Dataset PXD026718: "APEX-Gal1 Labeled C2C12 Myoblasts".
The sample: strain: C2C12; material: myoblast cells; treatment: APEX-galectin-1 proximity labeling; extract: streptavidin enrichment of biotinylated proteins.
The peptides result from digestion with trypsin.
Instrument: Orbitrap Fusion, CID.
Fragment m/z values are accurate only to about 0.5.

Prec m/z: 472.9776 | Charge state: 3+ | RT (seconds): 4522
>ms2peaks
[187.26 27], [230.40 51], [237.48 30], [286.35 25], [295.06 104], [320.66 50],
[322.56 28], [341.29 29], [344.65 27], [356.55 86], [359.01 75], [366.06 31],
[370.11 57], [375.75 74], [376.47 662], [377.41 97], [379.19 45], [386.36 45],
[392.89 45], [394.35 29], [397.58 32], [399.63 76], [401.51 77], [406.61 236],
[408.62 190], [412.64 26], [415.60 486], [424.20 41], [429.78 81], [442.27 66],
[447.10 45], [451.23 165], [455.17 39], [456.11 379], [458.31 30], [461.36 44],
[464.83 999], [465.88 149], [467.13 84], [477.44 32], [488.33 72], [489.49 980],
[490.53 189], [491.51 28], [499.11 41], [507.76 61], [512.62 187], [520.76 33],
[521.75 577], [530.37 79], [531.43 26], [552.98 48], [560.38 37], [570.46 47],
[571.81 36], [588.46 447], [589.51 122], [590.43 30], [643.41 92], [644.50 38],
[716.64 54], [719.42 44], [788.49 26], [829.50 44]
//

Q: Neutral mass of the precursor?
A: Neutral mass = 3 × (m/z − 1.00728) = 1415.911 Da.

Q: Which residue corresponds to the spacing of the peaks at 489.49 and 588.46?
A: They sit 98.97 apart, and that matches valine (V) (residue mass 99.07).

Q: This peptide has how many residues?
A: Number of residues: 9.

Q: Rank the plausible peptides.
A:
  LK(+229.16)GDSVVLK(+229.16) (very likely)

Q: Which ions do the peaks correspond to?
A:
* 295.06 = y3++
* 376.47 = y1
* 377.41 = y1 13C
* 406.61 = b6-H2O++
* 415.60 = b6++
* 456.11 = b7-H2O++
* 464.83 = b7++
* 489.49 = y2
* 490.53 = y2 13C
* 512.62 = b8-H2O++
* 521.75 = b8++
* 588.46 = y3
* 589.51 = y3 13C
* 643.41 = b4
* 644.50 = b4 13C
* 829.50 = b6

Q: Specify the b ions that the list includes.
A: b4, b6, b7 and b8.

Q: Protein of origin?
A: Immunoglobulin superfamily member 8 (Igsf8, Q8R366), residues 103 to 111.

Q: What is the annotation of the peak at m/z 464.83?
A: m/z 464.83, ion b7++, the first 7 residues (LKGDSVV), charge 2+.